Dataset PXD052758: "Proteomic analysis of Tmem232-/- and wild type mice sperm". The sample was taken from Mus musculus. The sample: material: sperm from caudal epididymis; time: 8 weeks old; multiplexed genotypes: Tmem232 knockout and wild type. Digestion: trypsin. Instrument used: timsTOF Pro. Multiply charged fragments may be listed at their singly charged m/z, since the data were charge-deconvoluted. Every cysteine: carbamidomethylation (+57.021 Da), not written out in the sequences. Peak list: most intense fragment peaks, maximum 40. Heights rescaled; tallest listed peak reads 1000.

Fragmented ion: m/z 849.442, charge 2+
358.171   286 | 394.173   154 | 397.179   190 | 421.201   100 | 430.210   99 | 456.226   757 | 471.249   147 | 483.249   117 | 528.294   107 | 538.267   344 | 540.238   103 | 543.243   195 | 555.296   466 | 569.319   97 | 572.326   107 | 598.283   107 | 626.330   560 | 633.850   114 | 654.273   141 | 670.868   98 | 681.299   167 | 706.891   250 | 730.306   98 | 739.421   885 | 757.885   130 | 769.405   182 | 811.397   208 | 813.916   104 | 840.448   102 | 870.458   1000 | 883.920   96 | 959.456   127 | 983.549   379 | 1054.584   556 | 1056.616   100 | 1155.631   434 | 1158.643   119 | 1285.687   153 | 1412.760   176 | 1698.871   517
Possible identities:
#1 ASQAGQTALMLAVSHGR	99%
Mods: none
Molecular formula: C70H120N24O23S
Theoretical neutral mass: 1696.8679 Da
Share of listed intensity explained: 67%
Cleavages seen: 10 of 16
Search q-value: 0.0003
Peaks accounted for: [(456.226, "y4"), (555.296, "y5"), (626.330, "y6"), (739.421, "y7"), (870.458, "y8"), (983.549, "y9"), (1054.584, "y10"), (1155.631, "y11"), (670.868, "y13(2+)"), (813.916, "y16(2+)"), (358.171, "b4"), (543.243, "b6"), (959.456, "b10"), (538.267, "y5-NH3"), (569.319, "y11-H2O(2+)"), (397.179, "b5-H2O"), (811.397, "b9-NH3"), (840.448, "parent-H2O(2+)")]